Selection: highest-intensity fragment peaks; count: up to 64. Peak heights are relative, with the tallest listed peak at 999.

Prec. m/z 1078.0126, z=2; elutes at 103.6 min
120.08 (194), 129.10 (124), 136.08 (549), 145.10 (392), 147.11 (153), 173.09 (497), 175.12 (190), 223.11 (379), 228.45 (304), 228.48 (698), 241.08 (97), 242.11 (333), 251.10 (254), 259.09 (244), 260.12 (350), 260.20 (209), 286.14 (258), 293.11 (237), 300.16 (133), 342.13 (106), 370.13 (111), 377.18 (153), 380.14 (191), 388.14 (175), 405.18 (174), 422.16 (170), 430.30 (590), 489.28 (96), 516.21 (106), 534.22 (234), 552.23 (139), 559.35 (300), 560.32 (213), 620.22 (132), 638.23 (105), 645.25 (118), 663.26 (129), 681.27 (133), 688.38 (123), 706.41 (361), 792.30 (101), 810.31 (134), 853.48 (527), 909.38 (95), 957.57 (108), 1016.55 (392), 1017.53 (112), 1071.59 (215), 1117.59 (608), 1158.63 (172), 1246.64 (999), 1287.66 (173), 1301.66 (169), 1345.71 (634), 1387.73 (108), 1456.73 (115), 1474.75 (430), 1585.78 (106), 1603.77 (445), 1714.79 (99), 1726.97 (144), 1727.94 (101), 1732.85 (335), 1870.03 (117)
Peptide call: TASYEEEVETYFFEGLLK
Chance of being right: 99%
Competing matches: none
Formula: C100H143N19O34
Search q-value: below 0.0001
Species: Homo sapiens
Peak assignments: 147.11 -> y1; 260.20 -> y2; 430.30 -> y4; 559.35 -> y5; 706.41 -> y6; 853.48 -> y7; 1016.55 -> y8; 1117.59 -> y9; 1246.64 -> y10; 1345.71 -> y11; 1474.75 -> y12; 1603.77 -> y13; 1732.85 -> y14; 173.09 -> b2; 260.12 -> b3; 552.23 -> b5; 681.27 -> b6; 810.31 -> b7; 909.38 -> b8; 129.10 -> y1-H2O; 1456.73 -> y12-H2O; 1585.78 -> y13-H2O; 242.11 -> b3-H2O; 405.18 -> b4-H2O; 534.22 -> b5-H2O; 663.26 -> b6-H2O; 792.30 -> b7-H2O; 145.10 -> a2; 223.11 -> int. SY-CO; 241.08 -> int. EE-H2O; 251.10 -> int. SY; 259.09 -> int. EE; 293.11 -> int. YE; 300.16 -> int. EGL; 370.13 -> int. EEE-H2O; 380.14 -> int. SYE; 388.14 -> int. EEE; 422.16 -> int. YEE; 120.08 -> Imm-F; 136.08 -> Imm-Y

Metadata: The sample derives from Homo sapiens. Recorded for this sample: strain: HEK-293T; material: nuclear extract; extract: mNeonGreen-Trap immunoprecipitation. Enzymatic digestion was performed using trypsin. Instrument used: Orbitrap Exploris 480. Fragmentation used: HCD.